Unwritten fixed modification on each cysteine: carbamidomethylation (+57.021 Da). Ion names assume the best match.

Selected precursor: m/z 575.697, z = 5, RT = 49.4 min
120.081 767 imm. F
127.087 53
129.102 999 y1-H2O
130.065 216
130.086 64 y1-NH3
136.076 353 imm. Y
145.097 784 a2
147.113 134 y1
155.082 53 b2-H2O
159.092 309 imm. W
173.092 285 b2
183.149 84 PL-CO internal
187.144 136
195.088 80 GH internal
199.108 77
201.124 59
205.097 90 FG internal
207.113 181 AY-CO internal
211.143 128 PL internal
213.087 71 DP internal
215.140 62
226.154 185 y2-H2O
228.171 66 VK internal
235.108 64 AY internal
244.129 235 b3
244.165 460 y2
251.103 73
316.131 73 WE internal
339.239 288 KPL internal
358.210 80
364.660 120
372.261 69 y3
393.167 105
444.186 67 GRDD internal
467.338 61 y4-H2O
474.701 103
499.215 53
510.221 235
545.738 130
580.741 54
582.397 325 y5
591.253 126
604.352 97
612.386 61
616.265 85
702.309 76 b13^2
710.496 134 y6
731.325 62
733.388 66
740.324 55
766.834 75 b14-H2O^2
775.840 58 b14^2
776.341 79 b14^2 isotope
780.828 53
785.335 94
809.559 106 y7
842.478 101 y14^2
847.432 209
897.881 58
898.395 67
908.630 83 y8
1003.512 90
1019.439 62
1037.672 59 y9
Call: TAAYGHFGRDDPDFTWEVVKPLKPK
Chance of being right: 0.99
Alternatives: n/a
Modified residues: none
Theoretical neutral mass: 2873.4501 Da
Intensity explained: 72%
Protein match: S-adenosylmethionine synthase 3 (METK3, Q9SJL8)
Species: Arabidopsis thaliana
Residues whose order the peaks leave open: T1-A2, Y4-D11, P12-D13, T15-W16, P21-L22

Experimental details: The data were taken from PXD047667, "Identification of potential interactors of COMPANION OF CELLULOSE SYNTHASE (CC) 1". The sample material stems from Arabidopsis thaliana. 10-day liquid-grown seedlings; microsomal fraction, GFP-Trap agarose immunoprecipitation, on-bead trypsin digestion, C18 desalting; LC-MS/MS on Q Exactive HF. The proteins had been digested by trypsin. Spectra were recorded on Q Exactive HF using HCD fragmentation.